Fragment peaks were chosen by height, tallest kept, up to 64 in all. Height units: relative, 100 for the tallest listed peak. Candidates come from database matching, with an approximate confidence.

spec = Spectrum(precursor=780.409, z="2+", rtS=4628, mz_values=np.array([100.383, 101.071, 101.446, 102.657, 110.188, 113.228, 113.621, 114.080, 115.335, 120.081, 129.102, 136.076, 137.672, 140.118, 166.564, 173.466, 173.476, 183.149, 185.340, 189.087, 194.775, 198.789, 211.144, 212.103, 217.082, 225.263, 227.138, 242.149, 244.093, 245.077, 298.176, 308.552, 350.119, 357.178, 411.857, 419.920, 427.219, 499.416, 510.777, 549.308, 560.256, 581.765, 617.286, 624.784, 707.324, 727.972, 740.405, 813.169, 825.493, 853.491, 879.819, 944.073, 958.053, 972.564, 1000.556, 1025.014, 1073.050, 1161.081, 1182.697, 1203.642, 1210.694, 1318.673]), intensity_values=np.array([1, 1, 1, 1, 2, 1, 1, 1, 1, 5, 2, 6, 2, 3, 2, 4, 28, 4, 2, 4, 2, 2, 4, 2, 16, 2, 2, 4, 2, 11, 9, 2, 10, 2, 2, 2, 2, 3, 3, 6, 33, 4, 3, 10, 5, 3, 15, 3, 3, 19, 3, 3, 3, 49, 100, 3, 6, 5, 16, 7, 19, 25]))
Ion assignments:
ion	m/z
y3	350.12
y5	560.26
y6	707.32
y10	1203.64
y11	1318.67
b2	242.15
b3	357.18
b6	740.41
b7	853.49
b8	1000.56
b9 2+	549.31
b10	1210.69
y2-H2O	245.08
a7	825.49
a8	972.56
a10	1182.70
PL-CO internal	183.15
SE-CO internal	189.09
PL internal	211.14
SE internal	217.08
QD internal	244.09
PLS internal	298.18
PLSE internal	427.22
immonium Q	101.07
immonium F	120.08
Peptide matches:
* IQDLNRIFPLSED (0.99)
Modifications: none | Formula: C69H110N18O23 | Calculated mass: 1558.7991 Da | Bonds covered: 7 of 12 | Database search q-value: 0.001 | Protein match: Serglycin (SRGN, P10124) | Position in protein: 80-92 | Taxon: Homo sapiens

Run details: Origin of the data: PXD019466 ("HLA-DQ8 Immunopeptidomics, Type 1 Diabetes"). Sample from Homo sapiens. Sample details: material: B lymphoblastoid cells (EBV-transformed), HLA-DQ8 immunopurified peptides; extract: anti-HLA-DQ immunoaffinity, acid elution. Proteolytic digestion was not part of the sample preparation. Instrument of acquisition: Orbitrap Fusion.